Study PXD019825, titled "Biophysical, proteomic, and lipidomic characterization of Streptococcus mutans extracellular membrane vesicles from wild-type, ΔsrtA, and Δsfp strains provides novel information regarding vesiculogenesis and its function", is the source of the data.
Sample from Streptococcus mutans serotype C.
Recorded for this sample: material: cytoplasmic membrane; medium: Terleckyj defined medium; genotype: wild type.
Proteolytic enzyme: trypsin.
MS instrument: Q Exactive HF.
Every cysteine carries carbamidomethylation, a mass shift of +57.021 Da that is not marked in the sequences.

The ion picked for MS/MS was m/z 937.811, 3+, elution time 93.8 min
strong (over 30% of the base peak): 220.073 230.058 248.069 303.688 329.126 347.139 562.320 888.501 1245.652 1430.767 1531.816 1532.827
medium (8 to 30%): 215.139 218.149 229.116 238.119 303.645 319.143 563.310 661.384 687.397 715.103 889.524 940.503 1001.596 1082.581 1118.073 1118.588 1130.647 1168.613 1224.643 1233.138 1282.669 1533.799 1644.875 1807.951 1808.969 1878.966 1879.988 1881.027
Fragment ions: -
Top candidate: none found
Precursor neutral mass: 2810.411 Da